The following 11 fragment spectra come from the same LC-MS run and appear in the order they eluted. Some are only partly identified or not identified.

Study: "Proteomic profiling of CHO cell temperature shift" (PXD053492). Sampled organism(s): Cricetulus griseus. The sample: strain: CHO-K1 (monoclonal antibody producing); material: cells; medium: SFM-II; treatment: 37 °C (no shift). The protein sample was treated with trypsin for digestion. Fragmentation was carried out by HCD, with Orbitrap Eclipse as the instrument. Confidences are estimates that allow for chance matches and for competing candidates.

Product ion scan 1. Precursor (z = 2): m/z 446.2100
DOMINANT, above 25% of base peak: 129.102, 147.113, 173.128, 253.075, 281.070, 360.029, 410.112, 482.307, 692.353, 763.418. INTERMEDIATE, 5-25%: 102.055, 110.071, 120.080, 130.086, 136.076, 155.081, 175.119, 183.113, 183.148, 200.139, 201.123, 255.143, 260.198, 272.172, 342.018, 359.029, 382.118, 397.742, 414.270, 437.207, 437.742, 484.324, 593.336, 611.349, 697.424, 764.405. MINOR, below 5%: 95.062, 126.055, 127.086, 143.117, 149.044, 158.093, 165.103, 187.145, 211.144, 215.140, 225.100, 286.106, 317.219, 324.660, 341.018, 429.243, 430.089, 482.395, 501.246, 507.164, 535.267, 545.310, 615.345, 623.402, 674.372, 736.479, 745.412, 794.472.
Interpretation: C(pyrocam)HEPLPR 0.70 / anything else 0.30
Ion assignments:
175.119 y1
272.172 y2
482.307 y4
611.349 y5
281.070 b2
410.112 b3
507.164 b4
158.093 y1-NH3
255.143 y2-NH3
593.336 y5-H2O
253.075 a2
382.118 a3
437.207 p-H2O^2
183.148 int PL-CO
211.144 int PL
102.055 immonium E
110.071 immonium H

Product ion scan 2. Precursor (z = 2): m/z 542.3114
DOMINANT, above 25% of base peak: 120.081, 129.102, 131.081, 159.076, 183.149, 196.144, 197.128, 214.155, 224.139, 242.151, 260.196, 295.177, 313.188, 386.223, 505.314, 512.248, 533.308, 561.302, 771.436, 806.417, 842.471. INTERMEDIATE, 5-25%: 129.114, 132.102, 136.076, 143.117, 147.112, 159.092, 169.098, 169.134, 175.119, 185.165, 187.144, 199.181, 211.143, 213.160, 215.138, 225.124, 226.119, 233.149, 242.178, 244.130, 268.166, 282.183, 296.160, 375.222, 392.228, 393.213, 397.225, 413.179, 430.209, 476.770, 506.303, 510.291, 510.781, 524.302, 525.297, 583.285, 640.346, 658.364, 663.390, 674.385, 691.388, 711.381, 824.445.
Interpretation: QLAPIWDKL 0.99
Ion assignments:
132.102 y1
260.196 y2
375.222 y3
561.302 y4
674.385 y5
771.436 y6
386.223 y6^2
842.471 y7
242.151 b2
313.188 b3
824.445 b7
476.770 b8^2
224.139 b2-H2O
225.124 b2-NH3
295.177 b3-H2O
296.160 b3-NH3
392.228 b4-H2O
393.213 b4-NH3
505.314 b5-H2O
506.303 b5-NH3
691.388 b6-H2O
806.417 b7-H2O
214.155 a2
533.308 p-H2O^2
169.098 int AP
183.149 int PI-CO
211.143 int PI
244.130 int DK
397.225 int PIW
430.209 int WDK
512.248 int PIWD
640.346 int PIWDK
159.092 immonium W

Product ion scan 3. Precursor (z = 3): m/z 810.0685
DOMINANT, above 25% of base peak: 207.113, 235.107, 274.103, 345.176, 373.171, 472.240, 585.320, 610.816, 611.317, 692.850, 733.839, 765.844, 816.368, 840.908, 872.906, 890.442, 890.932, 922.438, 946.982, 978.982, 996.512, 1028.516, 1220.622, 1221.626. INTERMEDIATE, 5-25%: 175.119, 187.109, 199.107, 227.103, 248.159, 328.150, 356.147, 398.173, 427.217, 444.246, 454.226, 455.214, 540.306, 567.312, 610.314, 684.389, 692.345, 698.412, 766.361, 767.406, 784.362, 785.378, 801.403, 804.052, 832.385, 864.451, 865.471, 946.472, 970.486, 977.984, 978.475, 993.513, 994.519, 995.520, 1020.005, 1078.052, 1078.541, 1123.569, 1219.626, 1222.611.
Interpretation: TGDVVIVLTGW(diox)RPGSGYTNTM(ox)R 0.25 / TGDVVIVLTGW(diox)RP(ox)GSGYTNTMR 0.05 / anything else 0.70
Ion assignments for the first candidate:
175.119 y1
765.844 y13^2
816.368 y14^2
872.906 y15^2
922.438 y16^2
978.982 y17^2
1028.516 y18^2
1078.052 y19^2
274.103 b3
373.171 b4
472.240 b5
585.320 b6
684.389 b7
946.472 b18^2
733.839 y13-CH4SO^2
784.362 y14-CH4SO^2
840.908 y15-CH4SO^2
890.442 y16-CH4SO^2
946.982 y17-CH4SO^2
996.512 y18-CH4SO^2
1020.005 y18-NH3^2
454.226 b5-H2O
567.312 b6-H2O
345.176 a4
444.246 a5

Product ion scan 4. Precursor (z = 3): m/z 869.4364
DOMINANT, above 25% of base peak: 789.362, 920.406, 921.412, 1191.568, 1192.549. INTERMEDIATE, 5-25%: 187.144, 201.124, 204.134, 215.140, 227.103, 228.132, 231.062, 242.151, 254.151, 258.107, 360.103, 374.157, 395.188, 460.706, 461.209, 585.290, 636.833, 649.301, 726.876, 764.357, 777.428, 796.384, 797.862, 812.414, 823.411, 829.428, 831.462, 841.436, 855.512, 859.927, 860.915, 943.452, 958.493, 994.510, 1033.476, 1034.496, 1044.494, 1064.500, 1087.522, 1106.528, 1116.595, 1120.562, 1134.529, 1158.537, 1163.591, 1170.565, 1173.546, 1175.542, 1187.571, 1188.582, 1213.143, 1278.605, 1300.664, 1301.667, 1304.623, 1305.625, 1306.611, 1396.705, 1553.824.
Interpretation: LKTDIEEQETLLGTIMPEEESAK isolated at M+2 0.85 / anything else 0.15
Ion assignments:
789.362 y7
395.188 y7^2
920.406 y8
460.706 y8^2
1033.476 y9
1134.529 y10
1191.568 y11
1304.623 y12
829.428 b7
1187.571 b10
1300.664 b11
201.124 y2-NH3
1173.546 y11-H2O
812.414 b7-NH3
1170.565 b10-NH3
585.290 b10-H2O^2
1396.705 b12-NH3
726.876 b13-H2O^2
1553.824 b14-H2O
461.209 y8^2 M+1
921.412 y8 M+1
1188.582 b10 M+1
1301.667 b11 M+1
1305.625 y12 M+1

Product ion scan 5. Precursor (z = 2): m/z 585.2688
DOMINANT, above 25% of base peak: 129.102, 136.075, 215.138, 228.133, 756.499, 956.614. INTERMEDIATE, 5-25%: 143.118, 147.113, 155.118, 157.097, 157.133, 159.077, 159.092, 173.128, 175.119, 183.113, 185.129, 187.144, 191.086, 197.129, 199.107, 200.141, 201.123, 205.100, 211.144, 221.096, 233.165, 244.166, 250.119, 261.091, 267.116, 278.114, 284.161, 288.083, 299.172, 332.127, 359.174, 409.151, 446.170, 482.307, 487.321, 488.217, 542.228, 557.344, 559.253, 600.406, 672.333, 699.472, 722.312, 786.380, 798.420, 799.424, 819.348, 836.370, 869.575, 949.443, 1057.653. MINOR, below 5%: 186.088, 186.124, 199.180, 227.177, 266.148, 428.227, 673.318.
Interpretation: LNMEAINYMA 0.99
Ion assignments:
221.096 y2
228.133 b2
359.174 b3
488.217 b4
559.253 b5
672.333 b6
786.380 b7
949.443 b8
542.228 b5-NH3
200.141 a2
299.172 int AIN
332.127 int MEA
409.151 int NYM
446.170 int NMEA
136.075 immonium Y

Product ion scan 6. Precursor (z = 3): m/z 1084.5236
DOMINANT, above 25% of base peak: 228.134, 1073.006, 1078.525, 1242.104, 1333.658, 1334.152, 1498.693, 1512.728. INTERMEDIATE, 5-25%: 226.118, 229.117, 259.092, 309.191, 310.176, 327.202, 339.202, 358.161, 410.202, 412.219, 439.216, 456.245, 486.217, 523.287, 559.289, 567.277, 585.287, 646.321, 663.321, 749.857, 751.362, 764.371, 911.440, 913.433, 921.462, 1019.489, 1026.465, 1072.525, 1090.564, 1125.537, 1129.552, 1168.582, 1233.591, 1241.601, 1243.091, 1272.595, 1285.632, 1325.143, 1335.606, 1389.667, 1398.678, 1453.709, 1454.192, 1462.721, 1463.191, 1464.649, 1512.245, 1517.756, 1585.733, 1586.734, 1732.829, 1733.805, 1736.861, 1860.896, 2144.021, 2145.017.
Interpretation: not identified

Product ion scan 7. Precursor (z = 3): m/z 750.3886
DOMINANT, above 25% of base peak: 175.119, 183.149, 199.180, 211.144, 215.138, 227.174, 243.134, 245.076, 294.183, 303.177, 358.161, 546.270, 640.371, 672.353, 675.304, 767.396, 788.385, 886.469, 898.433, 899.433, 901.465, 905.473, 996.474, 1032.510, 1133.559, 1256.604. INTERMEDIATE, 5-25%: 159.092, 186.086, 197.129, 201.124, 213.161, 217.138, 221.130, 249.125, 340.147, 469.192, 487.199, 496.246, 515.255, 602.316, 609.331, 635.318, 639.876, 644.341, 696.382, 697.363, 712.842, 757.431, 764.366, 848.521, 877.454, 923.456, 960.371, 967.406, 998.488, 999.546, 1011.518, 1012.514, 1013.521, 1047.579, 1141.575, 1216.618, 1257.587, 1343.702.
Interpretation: TKDSGLFGVPLTMLLEQDQR isolated at M+1 0.99
Ion assignments:
175.119 y1
303.177 y2
546.270 y4
675.304 y5
788.385 y6
901.465 y7
1032.510 y8
1133.559 y9
1343.702 y11
672.353 y11^2
602.316 b6
905.473 b9

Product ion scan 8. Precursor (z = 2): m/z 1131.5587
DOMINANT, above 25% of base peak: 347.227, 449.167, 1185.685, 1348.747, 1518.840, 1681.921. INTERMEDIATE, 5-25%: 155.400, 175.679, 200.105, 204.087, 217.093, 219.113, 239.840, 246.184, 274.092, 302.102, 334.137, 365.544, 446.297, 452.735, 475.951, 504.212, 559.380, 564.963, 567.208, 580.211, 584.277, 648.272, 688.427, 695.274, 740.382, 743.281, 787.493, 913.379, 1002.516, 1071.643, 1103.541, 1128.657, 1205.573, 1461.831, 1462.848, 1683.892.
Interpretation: FADDMYGLYGGNAVVELVTVK isolated at M+1 0.99
Ion assignments:
246.184 y2
347.227 y3
446.297 y4
559.380 y5
688.427 y6
787.493 y7
1071.643 y10
1128.657 y11
1185.685 y12
1348.747 y13
1461.831 y14
1518.840 y15
1681.921 y16
219.113 b2
334.137 b3
449.167 b4
580.211 b5
743.281 b6
913.379 b8

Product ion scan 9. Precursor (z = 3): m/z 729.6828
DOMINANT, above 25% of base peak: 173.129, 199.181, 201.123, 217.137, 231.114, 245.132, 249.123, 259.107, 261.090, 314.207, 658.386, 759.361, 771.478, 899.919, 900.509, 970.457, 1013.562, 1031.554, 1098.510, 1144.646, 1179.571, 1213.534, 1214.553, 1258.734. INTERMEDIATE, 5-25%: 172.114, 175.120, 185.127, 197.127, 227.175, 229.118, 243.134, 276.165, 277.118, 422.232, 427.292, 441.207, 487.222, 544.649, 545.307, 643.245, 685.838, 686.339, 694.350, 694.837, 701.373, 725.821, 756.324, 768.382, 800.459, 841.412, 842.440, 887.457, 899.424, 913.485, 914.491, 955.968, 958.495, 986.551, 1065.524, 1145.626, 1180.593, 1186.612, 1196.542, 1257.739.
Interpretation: EFLDFFW(ox)DIAKPEQETR 0.90
Ion assignments:
175.120 y1
276.165 y2
759.361 y6
887.457 y7
958.495 y8
1186.612 y10
694.837 y11^2
768.382 y12^2
899.424 y14^2
955.968 y15^2
277.118 b2
685.838 y11-H2O^2
259.107 b2-H2O
487.222 b4-H2O
249.123 a2
686.339 y11-H2O^2 M+1
899.919 y14^2 M+1

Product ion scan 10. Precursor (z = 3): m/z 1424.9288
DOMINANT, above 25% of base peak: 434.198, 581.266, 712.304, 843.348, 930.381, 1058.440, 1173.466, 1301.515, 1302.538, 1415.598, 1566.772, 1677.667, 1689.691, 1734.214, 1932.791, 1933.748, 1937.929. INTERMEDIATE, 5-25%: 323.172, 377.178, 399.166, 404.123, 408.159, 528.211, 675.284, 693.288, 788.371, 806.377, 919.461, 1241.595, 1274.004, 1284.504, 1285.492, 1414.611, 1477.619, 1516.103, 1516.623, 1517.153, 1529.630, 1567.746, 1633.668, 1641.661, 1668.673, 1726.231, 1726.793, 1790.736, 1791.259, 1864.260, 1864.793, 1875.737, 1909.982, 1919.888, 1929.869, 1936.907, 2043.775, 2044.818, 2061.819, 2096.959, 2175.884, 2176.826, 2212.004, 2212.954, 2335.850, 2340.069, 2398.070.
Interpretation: EGVMEFLLANHPLDC(cam)PIC(cam)DQ(deam)GGEC(cam)DLQDQSMMFGSDR 0.75 / anything else 0.25
Ion assignments:
377.178 y3
434.198 y4
581.266 y5
712.304 y6
843.348 y7
930.381 y8
1058.440 y9
1173.466 y10
1301.515 y11
1414.611 y12
1529.630 y13
1689.691 y14
1875.737 y16
2061.819 y18
2176.826 y19
1274.004 y22^2
1516.623 y26^2
1677.667 y29^2
1734.214 y30^2
1790.736 y31^2
1864.260 y32^2
693.288 b6
806.377 b7
919.461 b8
1241.595 b11
1566.772 b14
1726.793 b15
1936.907 b17
2096.959 b18
2212.004 b19
2398.070 b21
1284.504 y11-NH3
2043.775 y18-H2O
1668.673 y29-H2O^2
399.166 b4-H2O
528.211 b5-H2O
675.284 b6-H2O
788.371 b7-H2O
1919.888 b17-NH3
1477.619 b26-H2O^2
404.123 int GGEC(cam)
408.159 int MEF

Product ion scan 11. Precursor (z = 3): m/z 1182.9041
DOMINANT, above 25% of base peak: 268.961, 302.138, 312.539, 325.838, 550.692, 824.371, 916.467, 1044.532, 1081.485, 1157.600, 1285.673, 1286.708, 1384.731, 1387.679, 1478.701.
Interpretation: EEAATEIMEHLYDDITEAVVQLQGEVLLDDR isolated at M+2 0.60 / anything else 0.40
Ion assignments:
916.467 y8
1044.532 y9
1157.600 y10
1285.673 y11
1384.731 y12
302.138 a3